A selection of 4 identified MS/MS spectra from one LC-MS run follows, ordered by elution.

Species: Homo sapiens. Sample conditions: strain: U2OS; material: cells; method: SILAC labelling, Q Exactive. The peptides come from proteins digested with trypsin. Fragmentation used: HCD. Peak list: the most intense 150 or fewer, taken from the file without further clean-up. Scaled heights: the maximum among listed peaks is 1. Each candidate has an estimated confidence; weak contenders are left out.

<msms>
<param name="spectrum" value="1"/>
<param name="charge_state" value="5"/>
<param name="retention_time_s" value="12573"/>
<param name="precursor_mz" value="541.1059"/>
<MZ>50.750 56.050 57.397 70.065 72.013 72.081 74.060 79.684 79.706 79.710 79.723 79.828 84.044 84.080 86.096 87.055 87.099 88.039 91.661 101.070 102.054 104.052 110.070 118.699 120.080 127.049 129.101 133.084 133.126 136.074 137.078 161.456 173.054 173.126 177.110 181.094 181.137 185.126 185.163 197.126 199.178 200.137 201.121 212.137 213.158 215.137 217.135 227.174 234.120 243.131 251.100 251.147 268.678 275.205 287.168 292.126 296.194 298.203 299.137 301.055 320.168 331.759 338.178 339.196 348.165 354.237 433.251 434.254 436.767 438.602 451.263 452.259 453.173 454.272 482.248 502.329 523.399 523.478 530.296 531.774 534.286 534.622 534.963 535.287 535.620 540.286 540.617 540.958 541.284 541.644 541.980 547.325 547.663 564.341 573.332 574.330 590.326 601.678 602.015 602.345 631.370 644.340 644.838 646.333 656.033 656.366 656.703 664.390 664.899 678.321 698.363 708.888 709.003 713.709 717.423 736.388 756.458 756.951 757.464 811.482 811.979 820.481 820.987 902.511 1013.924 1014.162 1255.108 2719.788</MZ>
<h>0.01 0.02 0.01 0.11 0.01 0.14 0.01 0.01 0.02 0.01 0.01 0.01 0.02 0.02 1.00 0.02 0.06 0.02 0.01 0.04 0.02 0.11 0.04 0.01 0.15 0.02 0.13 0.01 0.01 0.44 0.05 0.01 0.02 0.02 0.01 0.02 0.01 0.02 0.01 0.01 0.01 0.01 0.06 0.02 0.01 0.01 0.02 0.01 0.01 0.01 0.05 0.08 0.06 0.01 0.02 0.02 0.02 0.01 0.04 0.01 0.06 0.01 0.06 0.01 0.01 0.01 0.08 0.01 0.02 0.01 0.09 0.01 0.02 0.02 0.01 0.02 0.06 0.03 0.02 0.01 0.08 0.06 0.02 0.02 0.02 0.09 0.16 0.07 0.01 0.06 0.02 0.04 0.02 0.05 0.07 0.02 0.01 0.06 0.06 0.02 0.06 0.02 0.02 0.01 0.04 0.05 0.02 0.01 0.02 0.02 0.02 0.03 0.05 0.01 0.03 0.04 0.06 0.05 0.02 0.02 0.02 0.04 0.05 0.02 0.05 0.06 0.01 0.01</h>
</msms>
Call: LHSLLGDYYQAIKVLENIELNKK, almost certain
Mods: none; Molecular formula: C124H201N31O36; Matched intensity: 59%; Species: Homo sapiens
Peak assignments: 72.081 [Imm-V] | 74.060 [y1²⁺] | 84.044 [Imm-E-H2O] | 84.080 [Imm-K-NH3] | 86.096 [Imm-L/I] | 87.055 [Imm-N] | 87.099 [Imm-L/I iso1] | 88.039 [Imm-D] | 101.070 [Imm-Q] | 102.054 [Imm-E] | 110.070 [Imm-H] | 129.101 [y1-H2O] | 136.074 [Imm-Y] | 137.078 [Imm-Y iso1] | 173.054 [internal GD] | 173.126 [internal SL-CO] | 185.126 [internal AI] | 185.163 [internal VL-CO] | 199.178 [internal LL-CO] | 201.121 [internal SL] | 213.158 [internal VL] | 215.137 [internal LE-CO] | 227.174 [internal LL] | 243.131 [internal LE] | 251.147 [b2] | 275.205 [y2] | 292.126 [internal YQ] | 320.168 [b3-H2O] | 338.178 [b3] | 433.251 [b4-H2O] | 434.254 [b4-H2O iso1] | 451.263 [b4] | 502.329 [y4] | 547.325 [y14³⁺] | 547.663 [y14³⁺ iso1] | 564.341 [b5] | 601.678 [y15³⁺] | 602.015 [y15³⁺ iso1] | 602.345 [y15³⁺ iso2] | 631.370 [y5] | 656.033 [y16³⁺] | 656.366 [y16³⁺ iso1] | 656.703 [y16³⁺ iso2] | 664.390 [y11²⁺] | 736.388 [b7] | 756.458 [y13²⁺] | 811.482 [y14-H2O²⁺] | 811.979 [y14-NH3²⁺] | 820.481 [y14²⁺] | 820.987 [y14²⁺ iso1]

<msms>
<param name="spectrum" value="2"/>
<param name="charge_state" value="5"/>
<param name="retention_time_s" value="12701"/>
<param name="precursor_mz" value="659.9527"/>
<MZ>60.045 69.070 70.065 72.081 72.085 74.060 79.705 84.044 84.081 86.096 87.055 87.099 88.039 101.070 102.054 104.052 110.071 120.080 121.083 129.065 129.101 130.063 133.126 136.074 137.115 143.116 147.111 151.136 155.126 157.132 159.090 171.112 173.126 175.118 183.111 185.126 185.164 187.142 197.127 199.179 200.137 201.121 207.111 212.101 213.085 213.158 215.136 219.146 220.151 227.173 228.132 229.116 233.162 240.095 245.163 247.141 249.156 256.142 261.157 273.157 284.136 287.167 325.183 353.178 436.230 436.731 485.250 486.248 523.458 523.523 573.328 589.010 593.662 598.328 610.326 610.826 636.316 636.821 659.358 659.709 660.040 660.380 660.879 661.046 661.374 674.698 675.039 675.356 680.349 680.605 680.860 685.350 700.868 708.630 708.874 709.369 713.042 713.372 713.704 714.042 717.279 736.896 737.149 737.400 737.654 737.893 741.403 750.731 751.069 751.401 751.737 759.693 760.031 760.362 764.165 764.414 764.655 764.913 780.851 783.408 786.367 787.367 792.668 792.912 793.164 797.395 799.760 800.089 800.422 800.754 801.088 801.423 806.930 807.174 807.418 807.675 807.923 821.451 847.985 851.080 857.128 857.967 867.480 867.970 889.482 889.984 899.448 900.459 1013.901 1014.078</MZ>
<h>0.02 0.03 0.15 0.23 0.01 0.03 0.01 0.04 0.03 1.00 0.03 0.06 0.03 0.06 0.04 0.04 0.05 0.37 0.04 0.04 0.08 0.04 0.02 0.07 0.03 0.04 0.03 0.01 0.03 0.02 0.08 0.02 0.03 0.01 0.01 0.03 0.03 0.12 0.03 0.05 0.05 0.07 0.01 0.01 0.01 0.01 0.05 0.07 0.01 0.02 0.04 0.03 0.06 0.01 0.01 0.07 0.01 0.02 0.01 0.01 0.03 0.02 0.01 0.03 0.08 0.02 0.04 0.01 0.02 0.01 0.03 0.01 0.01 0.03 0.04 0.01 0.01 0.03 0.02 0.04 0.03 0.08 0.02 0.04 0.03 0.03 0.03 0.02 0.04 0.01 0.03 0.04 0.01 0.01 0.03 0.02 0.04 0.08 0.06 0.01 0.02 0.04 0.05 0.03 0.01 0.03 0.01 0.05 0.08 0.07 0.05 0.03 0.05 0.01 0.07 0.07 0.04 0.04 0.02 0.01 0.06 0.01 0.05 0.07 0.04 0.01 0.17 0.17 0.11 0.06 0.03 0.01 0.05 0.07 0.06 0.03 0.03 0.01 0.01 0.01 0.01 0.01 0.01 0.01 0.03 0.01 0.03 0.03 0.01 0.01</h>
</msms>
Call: AGDLRDTGIFLDLMHLKKPGGFDISLFYR, highly likely
Mods: none; Molecular formula: C152H235N39O41S; Matched intensity: 53%; Species: Homo sapiens
Peak assignments: 60.045 [Imm-S] | 70.065 [Imm-P] | 74.060 [Imm-T] | 84.081 [Imm-K-NH3] | 86.096 [Imm-L/I] | 87.099 [Imm-L/I iso1] | 88.039 [Imm-D] | 101.070 [a2] | 104.052 [Imm-M] | 110.071 [Imm-H] | 120.080 [Imm-F] | 121.083 [Imm-F iso1] | 129.065 [b2] | 136.074 [Imm-Y] | 143.116 [internal GI-CO] | 171.112 [internal GI] | 173.126 [internal IS-CO] | 175.118 [y1] | 183.111 [internal IS-H2O] | 201.121 [internal IS] | 212.101 [internal PGG] | 229.116 [internal DL] | 233.162 [internal IF-CO] | 261.157 [internal IF] | 485.250 [y3] | 486.248 [y3 iso1] | 598.328 [y4] | 636.316 [y11²⁺] | 674.698 [y17³⁺] | 685.350 [b13-H2O²⁺] | 713.042 [y18³⁺] | 713.372 [y18³⁺ iso1] | 713.704 [y18³⁺ iso2] | 714.042 [y18³⁺ iso3] | 750.731 [y19³⁺] | 751.069 [y19³⁺ iso1] | 751.401 [y19³⁺ iso2] | 751.737 [y19³⁺ iso3] | 764.414 [y13²⁺] | 764.913 [y13²⁺ iso1] | 786.367 [b8] | 787.367 [b8 iso1] | 799.760 [y20³⁺] | 800.089 [y20³⁺ iso1] | 800.422 [y20³⁺ iso2] | 800.754 [y20³⁺ iso3] | 889.482 [y15²⁺] | 889.984 [y15²⁺ iso1] | 899.448 [b9]

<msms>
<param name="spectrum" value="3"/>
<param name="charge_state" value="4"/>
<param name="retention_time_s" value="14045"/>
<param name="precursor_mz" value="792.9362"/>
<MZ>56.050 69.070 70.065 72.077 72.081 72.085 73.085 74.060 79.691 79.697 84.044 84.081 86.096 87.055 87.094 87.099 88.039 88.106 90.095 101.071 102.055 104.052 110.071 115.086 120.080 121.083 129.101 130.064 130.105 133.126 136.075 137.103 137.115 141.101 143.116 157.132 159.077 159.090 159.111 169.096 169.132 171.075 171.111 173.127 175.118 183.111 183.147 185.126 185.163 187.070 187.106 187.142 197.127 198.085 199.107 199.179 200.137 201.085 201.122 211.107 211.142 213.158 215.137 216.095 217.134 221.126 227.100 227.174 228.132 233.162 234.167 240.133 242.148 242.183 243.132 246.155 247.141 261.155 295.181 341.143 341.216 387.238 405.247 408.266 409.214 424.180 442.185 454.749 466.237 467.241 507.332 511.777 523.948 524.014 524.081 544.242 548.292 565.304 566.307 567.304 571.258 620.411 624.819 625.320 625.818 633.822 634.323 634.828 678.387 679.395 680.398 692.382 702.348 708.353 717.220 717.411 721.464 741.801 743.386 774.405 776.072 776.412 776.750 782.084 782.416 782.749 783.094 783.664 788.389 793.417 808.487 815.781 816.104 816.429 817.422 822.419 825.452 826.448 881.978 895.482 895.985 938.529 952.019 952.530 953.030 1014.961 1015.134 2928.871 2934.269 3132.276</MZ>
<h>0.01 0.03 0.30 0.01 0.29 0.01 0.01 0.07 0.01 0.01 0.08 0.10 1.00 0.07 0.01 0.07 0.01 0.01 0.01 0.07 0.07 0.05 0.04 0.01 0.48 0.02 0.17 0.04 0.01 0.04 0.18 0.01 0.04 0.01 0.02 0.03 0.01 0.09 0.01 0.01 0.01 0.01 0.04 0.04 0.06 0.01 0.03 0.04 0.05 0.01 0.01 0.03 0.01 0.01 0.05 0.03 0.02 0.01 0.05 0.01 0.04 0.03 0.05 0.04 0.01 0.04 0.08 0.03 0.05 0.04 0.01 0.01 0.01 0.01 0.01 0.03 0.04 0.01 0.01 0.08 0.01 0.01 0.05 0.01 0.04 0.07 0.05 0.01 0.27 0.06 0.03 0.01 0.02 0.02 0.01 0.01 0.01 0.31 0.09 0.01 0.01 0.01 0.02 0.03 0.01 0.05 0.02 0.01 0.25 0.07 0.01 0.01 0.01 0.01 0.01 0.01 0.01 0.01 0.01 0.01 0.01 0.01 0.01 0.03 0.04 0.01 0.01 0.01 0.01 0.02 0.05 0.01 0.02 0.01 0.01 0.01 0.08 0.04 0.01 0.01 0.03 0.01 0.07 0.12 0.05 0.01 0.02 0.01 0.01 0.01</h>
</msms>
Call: KIYPTIWWLFRDGLLPENTFIVGYAR, highly likely
Mods: none; Molecular formula: C155H226N36O36; Matched intensity: 72%; Species: Homo sapiens
Peak assignments: 70.065 [Imm-P] | 72.081 [Imm-V] | 73.085 [Imm-V iso1] | 74.060 [Imm-T] | 84.044 [Imm-E-H2O] | 84.081 [Imm-K-NH3] | 86.096 [Imm-L/I] | 87.055 [Imm-N] | 87.099 [Imm-L/I iso1] | 88.039 [Imm-D] | 102.055 [Imm-E] | 120.080 [Imm-F] | 121.083 [Imm-F iso1] | 136.075 [Imm-Y] | 143.116 [internal GL-CO] | 159.090 [Imm-W] | 171.111 [internal GL] | 175.118 [y1] | 183.147 [internal LP-CO] | 185.163 [internal IV-CO] | 187.142 [internal TI-CO] | 197.127 [internal TI-H2O] | 198.085 [internal NT-H2O] | 199.107 [internal PT] | 199.179 [internal LL-CO] | 211.142 [internal LP] | 213.158 [internal IV] | 215.137 [internal TI] | 216.095 [internal NT] | 227.100 [internal PE] | 227.174 [internal LL] | 242.183 [b2] | 246.155 [y2] | 341.143 [internal PEN] | 387.238 [b3-H2O] | 405.247 [b3] | 409.214 [y3] | 454.749 [y8-H2O²⁺] | 466.237 [y4] | 467.241 [y4 iso1] | 511.777 [y9-H2O²⁺] | 565.304 [y5] | 566.307 [y5 iso1] | 624.819 [y11-H2O²⁺] | 625.320 [y11-NH3²⁺] | 625.818 [y11-NH3²⁺ iso1] | 633.822 [y11²⁺] | 634.323 [y11²⁺ iso1] | 634.828 [y11²⁺ iso2] | 678.387 [y6] | 679.395 [y6 iso1] | 680.398 [y6 iso2] | 782.084 [b19³⁺] | 782.416 [b19³⁺ iso1] | 782.749 [b19³⁺ iso2] | 825.452 [y7] | 826.448 [y7 iso1] | 895.482 [b14²⁺] | 952.019 [b15²⁺]

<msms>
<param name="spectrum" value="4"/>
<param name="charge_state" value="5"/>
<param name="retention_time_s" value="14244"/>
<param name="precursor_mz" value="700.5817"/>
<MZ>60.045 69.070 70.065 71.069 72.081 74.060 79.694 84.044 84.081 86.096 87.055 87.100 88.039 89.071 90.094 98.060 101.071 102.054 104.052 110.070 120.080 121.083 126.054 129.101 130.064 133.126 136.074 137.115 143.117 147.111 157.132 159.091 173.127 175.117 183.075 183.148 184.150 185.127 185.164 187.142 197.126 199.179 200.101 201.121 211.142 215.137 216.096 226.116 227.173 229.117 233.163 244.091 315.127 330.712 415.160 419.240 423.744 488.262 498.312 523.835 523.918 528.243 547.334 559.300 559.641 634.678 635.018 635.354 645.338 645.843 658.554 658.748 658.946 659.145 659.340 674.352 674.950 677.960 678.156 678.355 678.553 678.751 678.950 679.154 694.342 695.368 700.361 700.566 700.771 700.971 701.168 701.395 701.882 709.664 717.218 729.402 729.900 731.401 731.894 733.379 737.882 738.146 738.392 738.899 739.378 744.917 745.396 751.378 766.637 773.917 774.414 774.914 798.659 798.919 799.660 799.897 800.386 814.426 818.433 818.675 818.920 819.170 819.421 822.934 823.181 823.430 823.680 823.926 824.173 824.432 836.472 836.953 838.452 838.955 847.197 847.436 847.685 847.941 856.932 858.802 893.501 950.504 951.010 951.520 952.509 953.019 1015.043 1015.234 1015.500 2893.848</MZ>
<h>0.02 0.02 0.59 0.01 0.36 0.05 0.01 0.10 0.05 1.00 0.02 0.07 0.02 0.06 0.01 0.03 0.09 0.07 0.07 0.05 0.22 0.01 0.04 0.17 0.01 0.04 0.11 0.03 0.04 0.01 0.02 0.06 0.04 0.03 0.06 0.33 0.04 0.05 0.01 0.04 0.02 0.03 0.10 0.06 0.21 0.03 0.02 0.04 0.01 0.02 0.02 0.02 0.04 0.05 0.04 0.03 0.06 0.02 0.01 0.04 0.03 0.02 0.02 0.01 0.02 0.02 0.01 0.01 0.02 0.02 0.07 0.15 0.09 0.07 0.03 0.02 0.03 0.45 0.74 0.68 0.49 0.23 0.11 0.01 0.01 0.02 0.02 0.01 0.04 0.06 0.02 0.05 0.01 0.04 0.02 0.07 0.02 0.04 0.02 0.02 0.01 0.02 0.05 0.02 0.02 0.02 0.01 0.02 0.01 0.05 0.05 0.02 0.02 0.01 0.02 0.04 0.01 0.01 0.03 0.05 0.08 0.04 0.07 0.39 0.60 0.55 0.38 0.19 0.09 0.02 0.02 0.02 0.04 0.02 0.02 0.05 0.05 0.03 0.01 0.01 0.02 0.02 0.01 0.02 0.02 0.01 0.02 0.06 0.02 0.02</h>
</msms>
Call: LPPQDFLDRLSSLDNLKASVSQVEADLKMLR, highly likely
Mods: none; Molecular formula: C153H256N42O49S; Matched intensity: 51%; Species: Homo sapiens
Peak assignments: 60.045 [Imm-S] | 70.065 [Imm-P] | 71.069 [Imm-P iso1] | 72.081 [Imm-V] | 84.044 [Imm-E-H2O] | 84.081 [Imm-K-NH3] | 86.096 [Imm-L/I] | 87.055 [Imm-N] | 87.100 [Imm-L/I iso1] | 88.039 [Imm-D] | 101.071 [Imm-Q] | 102.054 [Imm-E] | 104.052 [Imm-M] | 120.080 [Imm-F] | 121.083 [Imm-F iso1] | 175.117 [y1] | 183.148 [a2] | 184.150 [a2 iso1] | 211.142 [b2] | 330.712 [y5²⁺] | 419.240 [y3] | 423.744 [y7²⁺] | 488.262 [y8²⁺] | 547.334 [y4] | 634.678 [y17³⁺] | 635.018 [y17³⁺ iso1] | 635.354 [y17³⁺ iso2] | 645.338 [y11²⁺] | 645.843 [y11²⁺ iso1] | 677.960 [y30⁵⁺] | 678.156 [y30⁵⁺ iso1] | 678.355 [y30⁵⁺ iso2] | 678.553 [y30⁵⁺ iso3] | 733.379 [b13-NH3²⁺] | 738.392 [y13²⁺] | 738.899 [y13²⁺ iso1] | 773.917 [y14²⁺] | 774.414 [y14²⁺ iso1] | 774.914 [y14²⁺ iso2] | 951.520 [y17²⁺]